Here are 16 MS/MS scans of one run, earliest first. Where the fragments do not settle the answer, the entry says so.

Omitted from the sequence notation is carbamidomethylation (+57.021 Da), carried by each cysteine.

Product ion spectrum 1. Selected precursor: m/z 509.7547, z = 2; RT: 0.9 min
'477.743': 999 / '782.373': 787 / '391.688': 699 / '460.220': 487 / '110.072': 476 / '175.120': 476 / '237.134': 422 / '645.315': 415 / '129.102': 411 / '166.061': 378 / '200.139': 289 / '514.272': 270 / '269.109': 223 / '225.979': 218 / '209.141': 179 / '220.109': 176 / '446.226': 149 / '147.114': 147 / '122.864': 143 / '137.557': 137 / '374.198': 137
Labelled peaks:
y1+ +R 175.12
y6+ 514.27
y7+ +M 645.32
y8+ +H 782.37
y8++ 391.69
y9++ +H 460.22
b2+ +VH 237.13
b3+ +H 374.20
a2+ 209.14
internal HM 269.11
Imm-H 110.07
Matches:
1. VHHMGGPGAR (probable)
Formula: C42H67N17O11S
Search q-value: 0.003

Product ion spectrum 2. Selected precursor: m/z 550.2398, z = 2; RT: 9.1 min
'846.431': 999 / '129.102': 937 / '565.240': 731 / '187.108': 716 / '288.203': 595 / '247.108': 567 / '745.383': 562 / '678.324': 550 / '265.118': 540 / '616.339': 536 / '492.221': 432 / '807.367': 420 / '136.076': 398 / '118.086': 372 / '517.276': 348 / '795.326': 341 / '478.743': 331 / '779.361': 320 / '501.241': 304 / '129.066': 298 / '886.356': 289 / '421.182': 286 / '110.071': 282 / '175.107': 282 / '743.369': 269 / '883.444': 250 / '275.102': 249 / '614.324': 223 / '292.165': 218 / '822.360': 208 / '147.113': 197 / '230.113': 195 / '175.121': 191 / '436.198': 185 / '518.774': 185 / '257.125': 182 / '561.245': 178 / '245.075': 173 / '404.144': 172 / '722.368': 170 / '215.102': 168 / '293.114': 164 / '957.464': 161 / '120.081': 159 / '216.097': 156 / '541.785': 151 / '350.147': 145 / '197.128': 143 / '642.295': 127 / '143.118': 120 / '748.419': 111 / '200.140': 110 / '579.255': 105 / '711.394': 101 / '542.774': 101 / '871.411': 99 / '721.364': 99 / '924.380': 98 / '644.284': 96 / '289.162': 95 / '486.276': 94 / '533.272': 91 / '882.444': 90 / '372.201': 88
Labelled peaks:
y1+ +R 175.12
y2+ +N 289.16
y3+ +M[+15.9949] 436.20
y4+ +E 565.24
y5+ +I 678.32
y6+ +E 807.37
b2+ +EY 293.11
y3-CH4SO+ 372.20
y4-CH4SO+ 501.24
y5-CH4SO+ 614.32
y6-CH4SO+ 743.37
b2-H2O+ 275.10
b3-H2O+ 404.14
a2+ 265.12
Imm-Y 136.08
Matches:
1. EYEIEM[+15.9949]NR (probable)
Formula: C45H70N12O18S
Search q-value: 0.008

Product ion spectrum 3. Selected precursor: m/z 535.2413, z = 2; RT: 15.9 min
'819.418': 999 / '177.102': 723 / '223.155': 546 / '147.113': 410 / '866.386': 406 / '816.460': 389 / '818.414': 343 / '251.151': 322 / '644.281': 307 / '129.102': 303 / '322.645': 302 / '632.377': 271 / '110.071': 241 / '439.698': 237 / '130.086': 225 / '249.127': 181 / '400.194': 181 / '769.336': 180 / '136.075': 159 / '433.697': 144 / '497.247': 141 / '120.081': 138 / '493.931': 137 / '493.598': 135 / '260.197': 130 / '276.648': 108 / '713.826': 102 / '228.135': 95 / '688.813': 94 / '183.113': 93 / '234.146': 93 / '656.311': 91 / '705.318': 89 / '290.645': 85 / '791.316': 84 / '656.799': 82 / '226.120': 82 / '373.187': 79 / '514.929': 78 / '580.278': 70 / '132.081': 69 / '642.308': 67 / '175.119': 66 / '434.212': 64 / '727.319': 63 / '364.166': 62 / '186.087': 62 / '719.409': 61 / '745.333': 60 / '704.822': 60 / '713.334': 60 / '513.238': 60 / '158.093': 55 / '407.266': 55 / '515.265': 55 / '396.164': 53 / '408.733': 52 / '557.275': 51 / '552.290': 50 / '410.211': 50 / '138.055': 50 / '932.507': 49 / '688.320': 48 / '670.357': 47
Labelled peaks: -
Matches: unassigned

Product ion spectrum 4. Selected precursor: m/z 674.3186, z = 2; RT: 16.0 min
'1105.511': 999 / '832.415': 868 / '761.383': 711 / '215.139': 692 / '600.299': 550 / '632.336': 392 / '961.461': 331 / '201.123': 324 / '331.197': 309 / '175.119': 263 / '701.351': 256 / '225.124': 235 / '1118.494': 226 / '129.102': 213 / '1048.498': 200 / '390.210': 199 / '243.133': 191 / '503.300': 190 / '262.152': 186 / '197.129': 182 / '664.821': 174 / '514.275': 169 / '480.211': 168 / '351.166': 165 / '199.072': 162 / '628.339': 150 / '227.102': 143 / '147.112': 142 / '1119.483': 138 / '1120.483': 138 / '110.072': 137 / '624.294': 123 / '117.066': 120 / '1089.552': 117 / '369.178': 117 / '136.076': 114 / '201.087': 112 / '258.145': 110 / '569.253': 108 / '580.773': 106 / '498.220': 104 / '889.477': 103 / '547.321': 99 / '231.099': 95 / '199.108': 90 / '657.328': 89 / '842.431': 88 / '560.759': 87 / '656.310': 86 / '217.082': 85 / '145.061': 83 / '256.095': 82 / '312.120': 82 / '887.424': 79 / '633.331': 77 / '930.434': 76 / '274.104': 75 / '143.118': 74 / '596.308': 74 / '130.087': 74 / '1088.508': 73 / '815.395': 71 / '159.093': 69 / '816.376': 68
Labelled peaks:
y1+ +R 175.12
y2+ +S 262.15
y3+ +Q 390.21
y4+ +L 503.30
y5+ +E 632.34
y6+ +E 761.38
y7+ +A 832.42
y8+ +E 961.46
y9+ +S 1048.50
y10+ +G 1105.51
b2+ +EL 243.13
y7-NH3+ 815.40
b2-H2O+ 225.12
b4-H2O+ 369.18
b5-H2O+ 498.22
b6-H2O+ 569.25
a2+ 215.14
internal GS-CO 117.07
internal GS 145.06
internal SE-H2O 199.07
internal EA 201.09
internal SE 217.08
internal GSE-H2O 256.10
internal LGS 258.15
internal GSE 274.10
Matches:
1. ELGSEAEELQSR (probable)
Formula: C54H90N16O24
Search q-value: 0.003

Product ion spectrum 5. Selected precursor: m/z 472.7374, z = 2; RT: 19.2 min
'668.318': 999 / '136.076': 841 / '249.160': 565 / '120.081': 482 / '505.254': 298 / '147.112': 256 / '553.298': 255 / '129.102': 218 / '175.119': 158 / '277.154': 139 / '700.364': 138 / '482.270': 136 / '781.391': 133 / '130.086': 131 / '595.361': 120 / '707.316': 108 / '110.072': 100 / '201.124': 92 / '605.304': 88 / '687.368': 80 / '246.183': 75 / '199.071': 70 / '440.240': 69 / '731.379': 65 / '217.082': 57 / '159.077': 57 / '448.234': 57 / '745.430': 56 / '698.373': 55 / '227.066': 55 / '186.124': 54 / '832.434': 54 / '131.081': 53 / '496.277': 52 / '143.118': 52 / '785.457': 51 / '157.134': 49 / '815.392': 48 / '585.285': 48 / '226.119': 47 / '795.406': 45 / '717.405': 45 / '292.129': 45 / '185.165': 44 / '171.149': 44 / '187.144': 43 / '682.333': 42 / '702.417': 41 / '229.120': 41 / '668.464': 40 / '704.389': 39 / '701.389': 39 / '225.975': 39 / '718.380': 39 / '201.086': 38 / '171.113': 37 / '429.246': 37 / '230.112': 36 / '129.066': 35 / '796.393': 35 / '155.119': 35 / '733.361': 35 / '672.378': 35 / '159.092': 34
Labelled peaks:
y1+ +R 175.12
y4+ +AMA 448.23
y5+ +G 505.25
y6+ +Y 668.32
b2+ +YL 277.15
a2+ 249.16
internal GA 129.07
internal YGA 292.13
Imm-Y 136.08
Matches:
1. YLYGAMAR (probable)
Formula: C43H65N11O11S
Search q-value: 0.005

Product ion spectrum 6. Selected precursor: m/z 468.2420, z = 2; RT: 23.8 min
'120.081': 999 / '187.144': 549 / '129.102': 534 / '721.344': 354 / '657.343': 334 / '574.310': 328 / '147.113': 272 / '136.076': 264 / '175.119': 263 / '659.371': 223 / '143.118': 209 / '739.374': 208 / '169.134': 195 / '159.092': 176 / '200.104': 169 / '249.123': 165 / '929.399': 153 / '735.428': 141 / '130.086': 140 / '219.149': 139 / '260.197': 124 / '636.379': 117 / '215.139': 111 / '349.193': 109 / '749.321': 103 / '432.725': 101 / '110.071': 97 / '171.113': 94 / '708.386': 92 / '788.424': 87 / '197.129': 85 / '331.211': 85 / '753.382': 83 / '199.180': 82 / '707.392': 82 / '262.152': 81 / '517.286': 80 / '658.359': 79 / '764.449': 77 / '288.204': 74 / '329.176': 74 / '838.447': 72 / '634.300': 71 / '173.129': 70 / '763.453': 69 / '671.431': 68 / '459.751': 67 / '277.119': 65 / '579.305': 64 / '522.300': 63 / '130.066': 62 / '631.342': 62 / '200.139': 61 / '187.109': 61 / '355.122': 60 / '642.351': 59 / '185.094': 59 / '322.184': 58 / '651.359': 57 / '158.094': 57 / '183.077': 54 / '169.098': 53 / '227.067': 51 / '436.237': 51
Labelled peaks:
y1+ +R 175.12
y3+ +GV 331.21
y4+ +W 517.29
y5+ +G 574.31
y6+ +M[+15.9949] 721.34
b2+ +TL 215.14
y1-NH3+ 158.09
y6-CH4SO+ 657.34
b2-H2O+ 197.13
a2+ 187.14
Imm-W 159.09
Matches:
1. TLM[+15.9949]GWGVR (probable)
Formula: C41H66N12O11S
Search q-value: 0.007

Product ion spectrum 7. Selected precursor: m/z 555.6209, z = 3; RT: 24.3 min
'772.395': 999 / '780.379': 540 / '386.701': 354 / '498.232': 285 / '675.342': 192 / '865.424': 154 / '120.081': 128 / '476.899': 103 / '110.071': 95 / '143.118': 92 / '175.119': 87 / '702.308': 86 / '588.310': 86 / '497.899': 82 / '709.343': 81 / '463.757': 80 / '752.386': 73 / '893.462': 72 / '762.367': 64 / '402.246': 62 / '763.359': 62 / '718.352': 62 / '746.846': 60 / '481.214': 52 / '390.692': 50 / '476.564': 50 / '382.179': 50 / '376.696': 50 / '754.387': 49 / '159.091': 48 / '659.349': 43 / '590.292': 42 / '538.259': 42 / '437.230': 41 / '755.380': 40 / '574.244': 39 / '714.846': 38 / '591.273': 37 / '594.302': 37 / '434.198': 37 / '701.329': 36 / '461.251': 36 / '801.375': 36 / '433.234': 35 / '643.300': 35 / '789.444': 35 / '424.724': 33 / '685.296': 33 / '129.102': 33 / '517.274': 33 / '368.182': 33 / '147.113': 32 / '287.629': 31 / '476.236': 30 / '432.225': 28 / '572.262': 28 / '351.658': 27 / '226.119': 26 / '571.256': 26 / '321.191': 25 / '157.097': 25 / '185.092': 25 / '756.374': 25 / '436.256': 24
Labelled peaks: -
Matches: no confident match
Part of the spectrum fits: DKDSQQVFQEWQK (3+), giving y1+ 147.11, y3+ 461.25, b5+ 574.24, y4+ 590.29, b6+ 702.31, y5+ 718.35, b7+ 801.38, y6+ 865.42

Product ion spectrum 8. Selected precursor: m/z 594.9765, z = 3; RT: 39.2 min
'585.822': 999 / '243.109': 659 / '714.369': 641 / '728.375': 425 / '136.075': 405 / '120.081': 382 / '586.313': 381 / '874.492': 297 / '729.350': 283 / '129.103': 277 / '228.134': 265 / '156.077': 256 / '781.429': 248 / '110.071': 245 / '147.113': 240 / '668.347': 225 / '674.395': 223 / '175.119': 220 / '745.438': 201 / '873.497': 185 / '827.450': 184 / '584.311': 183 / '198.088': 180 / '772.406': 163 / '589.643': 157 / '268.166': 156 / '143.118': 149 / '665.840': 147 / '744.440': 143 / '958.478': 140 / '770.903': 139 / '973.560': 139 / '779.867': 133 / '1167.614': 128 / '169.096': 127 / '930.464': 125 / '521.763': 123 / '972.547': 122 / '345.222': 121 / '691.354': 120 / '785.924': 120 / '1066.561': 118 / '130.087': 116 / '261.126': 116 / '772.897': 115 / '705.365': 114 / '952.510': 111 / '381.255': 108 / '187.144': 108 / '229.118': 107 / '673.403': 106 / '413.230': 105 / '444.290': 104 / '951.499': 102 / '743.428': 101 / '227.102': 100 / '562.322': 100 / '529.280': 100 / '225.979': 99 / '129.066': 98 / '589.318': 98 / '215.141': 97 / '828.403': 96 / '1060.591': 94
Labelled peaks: -
Matches: no peptide assigned

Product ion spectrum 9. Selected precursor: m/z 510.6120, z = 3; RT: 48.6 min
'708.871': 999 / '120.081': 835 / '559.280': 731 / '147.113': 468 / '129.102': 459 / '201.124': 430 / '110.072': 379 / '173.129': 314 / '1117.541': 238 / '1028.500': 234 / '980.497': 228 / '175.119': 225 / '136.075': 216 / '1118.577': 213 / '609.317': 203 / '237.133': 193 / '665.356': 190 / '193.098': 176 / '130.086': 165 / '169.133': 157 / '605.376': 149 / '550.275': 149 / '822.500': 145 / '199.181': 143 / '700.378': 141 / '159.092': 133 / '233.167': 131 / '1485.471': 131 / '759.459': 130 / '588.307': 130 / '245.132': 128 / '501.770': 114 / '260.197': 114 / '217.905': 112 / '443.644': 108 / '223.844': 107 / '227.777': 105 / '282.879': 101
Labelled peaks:
y1+ +K 147.11
y8+ 980.50
y9+ +H 1117.54
y9++ 559.28
y11++ +LV 665.36
y12++ +S 708.87
b2+ +IS 201.12
b9+ 1028.50
y1-H2O+ 129.10
y1-NH3+ 130.09
y9-H2O++ 550.28
a2+ 173.13
internal VH 237.13
Imm-H 110.07
Imm-F 120.08
Matches:
1. ISLVHSDFEILEK (probable)
Formula: C70H112N16O22
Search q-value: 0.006

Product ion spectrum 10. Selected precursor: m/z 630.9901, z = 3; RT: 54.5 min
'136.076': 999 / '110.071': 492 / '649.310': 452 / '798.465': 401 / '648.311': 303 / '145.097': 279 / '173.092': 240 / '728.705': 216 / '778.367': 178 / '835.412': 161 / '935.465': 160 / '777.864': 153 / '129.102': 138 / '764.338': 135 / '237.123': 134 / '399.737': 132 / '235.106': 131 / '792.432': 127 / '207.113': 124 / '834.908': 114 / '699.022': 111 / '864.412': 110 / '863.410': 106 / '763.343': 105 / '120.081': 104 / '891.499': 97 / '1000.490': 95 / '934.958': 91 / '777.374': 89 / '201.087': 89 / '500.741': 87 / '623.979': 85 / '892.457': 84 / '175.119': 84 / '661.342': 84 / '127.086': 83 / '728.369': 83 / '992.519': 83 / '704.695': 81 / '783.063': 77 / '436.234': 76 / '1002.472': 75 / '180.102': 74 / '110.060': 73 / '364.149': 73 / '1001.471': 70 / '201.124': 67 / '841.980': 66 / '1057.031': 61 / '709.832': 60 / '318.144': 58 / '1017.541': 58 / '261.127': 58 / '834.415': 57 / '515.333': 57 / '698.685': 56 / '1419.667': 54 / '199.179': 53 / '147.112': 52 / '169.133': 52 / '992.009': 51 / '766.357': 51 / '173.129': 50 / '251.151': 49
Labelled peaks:
y1+ +R 175.12
y4+ +LLN 515.33
y6+ +PW 798.47
y6++ 399.74
b2+ +LM[+15.9949] 261.13
b7+ 763.34
b8+ +T 864.41
Matches:
1. LM[+15.9949]AALSCTTQPWLLNR (favoured)

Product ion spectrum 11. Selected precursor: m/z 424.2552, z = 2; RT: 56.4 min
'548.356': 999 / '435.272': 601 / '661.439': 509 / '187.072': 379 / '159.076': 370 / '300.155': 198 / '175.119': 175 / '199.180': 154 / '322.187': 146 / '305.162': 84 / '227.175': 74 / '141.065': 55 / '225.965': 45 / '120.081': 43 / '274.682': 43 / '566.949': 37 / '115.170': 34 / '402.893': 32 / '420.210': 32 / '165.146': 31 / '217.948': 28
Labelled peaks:
y1+ +R 175.12
y2+ +F 322.19
y3+ +L 435.27
y4+ +L 548.36
y4++ 274.68
y5+ +L 661.44
b2+ +AD 187.07
b3+ +L 300.16
y2-NH3+ 305.16
a2+ 159.08
internal LL-CO 199.18
internal LL 227.18
Imm-F 120.08
Matches:
1. ADLLLFR (probable)
Formula: C40H66N10O10
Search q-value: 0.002

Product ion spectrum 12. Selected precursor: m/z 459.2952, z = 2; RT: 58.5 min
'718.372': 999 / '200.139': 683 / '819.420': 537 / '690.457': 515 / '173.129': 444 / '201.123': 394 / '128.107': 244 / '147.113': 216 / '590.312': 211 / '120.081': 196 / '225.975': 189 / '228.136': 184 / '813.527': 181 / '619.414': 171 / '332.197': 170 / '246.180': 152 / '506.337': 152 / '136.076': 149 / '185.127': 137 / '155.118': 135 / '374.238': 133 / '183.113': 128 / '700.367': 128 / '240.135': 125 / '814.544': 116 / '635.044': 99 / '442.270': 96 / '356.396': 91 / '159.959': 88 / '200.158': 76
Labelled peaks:
y1+ +K 147.11
y2+ +V 246.18
y4+ +FL 506.34
y5+ +L 619.41
y6+ +A 690.46
b2+ +NL 228.14
a2+ 200.14
internal ALF 332.20
Imm-F 120.08
Matches:
1. NLALFLVK (probable)
Formula: C45H76N10O10
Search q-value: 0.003

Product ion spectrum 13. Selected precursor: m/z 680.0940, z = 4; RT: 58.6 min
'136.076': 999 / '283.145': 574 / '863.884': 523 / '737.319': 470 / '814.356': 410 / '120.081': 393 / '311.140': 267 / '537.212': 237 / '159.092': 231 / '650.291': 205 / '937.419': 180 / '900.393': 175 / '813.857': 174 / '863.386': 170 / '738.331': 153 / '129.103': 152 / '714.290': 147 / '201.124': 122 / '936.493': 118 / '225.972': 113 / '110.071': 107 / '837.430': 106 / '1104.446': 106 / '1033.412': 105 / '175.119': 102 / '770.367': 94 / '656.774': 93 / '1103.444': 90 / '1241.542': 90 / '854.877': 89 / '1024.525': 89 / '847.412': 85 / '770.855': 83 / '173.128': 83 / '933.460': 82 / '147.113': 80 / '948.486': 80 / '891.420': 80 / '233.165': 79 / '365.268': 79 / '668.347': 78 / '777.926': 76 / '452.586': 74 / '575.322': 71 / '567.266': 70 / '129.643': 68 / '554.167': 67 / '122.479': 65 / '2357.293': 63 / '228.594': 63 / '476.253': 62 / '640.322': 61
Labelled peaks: -
Matches: not identified

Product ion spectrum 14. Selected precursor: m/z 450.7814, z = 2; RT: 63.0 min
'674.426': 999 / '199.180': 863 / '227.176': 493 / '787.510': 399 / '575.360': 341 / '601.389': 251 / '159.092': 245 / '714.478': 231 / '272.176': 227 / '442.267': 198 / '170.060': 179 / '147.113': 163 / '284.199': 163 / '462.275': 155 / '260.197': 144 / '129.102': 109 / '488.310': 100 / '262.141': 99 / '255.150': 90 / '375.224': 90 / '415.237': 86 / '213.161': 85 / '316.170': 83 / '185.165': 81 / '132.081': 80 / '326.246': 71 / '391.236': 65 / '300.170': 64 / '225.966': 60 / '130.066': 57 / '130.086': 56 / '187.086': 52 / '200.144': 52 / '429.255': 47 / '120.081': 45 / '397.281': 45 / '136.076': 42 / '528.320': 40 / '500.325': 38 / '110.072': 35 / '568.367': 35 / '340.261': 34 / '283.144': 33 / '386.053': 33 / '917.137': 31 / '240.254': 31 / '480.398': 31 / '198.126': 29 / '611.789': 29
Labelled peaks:
y1+ +K 147.11
y2+ +D 262.14
y3+ +L 375.22
y4+ +L 488.31
y5+ +L 601.39
y1-H2O+ 129.10
y1-NH3+ 130.09
Matches:
1. ALNLLLDK selected as M+1 (probable)
Formula: C41H74N10O12
Probably mixed in: ILVLAMLK (2+), giving b2+ 227.18, y2+ 260.20, b3+ 326.25, y3+ 391.24, y4+ 462.28, y5+ 575.36, y6+ 674.43, y7+ 787.51

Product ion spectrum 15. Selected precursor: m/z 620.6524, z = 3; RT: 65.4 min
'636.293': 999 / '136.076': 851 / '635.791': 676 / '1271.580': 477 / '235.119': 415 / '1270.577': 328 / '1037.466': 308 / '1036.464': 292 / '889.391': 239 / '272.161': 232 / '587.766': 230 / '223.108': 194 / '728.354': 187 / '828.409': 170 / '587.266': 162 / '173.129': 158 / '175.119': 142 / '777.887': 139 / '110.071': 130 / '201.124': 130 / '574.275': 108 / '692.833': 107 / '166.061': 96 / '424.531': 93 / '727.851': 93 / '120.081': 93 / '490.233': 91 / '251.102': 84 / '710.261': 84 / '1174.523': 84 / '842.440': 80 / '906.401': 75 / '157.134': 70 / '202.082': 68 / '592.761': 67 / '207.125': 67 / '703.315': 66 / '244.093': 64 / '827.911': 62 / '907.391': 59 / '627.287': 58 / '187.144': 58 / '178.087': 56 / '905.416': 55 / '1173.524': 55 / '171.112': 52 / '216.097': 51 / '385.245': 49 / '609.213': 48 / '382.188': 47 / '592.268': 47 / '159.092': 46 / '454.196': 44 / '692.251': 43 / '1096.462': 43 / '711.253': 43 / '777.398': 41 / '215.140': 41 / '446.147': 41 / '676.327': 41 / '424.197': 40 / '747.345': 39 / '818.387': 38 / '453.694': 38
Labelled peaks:
y4+ 490.23
y6+ +AW 747.35
y7+ +A 818.39
y8+ +S 905.42
b7+ 842.44
Imm-H 110.07
Imm-Y 136.08
Imm-W 159.09
Matches:
1. YHLSEVLLSAAWPDMK (uncertain)
2. GPGGPGGPRERIGGGGGGGGPR selected as M+1 (outside chance)
Probably mixed in: YSNEDTLTVAIPHFWEHFDR (4+), giving y1+ 175.12, b2+ 251.10, y4+ 574.28, b5+ 609.21, y5+ 703.32, b6+ 710.26, y6+ 889.39, y7+ 1036.46, y8+ 1173.52, y9+ 1270.58

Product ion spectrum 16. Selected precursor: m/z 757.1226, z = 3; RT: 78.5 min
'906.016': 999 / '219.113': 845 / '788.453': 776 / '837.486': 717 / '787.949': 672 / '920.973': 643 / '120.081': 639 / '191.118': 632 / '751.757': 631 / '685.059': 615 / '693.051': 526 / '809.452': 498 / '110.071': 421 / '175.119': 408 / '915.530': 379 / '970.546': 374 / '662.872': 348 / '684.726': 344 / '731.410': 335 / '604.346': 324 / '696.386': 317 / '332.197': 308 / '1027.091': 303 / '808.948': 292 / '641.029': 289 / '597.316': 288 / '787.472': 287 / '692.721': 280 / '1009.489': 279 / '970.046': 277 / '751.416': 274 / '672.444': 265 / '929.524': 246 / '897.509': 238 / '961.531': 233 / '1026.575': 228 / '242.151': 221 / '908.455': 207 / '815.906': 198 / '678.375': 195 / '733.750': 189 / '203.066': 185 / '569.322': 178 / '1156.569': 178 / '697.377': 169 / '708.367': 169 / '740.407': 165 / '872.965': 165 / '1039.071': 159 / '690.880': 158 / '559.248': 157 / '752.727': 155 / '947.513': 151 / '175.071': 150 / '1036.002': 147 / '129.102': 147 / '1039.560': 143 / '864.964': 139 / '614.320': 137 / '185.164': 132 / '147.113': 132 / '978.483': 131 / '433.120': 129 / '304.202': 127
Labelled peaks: -
Matches: unknown

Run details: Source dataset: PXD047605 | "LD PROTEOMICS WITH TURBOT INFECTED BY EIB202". The sample was prepared from Scophthalmus maximus. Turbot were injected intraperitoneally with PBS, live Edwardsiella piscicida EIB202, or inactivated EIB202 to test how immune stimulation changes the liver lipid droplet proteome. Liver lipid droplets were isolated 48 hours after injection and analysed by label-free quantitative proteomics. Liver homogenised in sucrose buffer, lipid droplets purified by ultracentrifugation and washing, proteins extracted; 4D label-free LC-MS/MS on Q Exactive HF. Enzyme: trypsin. The mass spectrometer used was Q Exactive HF, with HCD as the fragmentation method.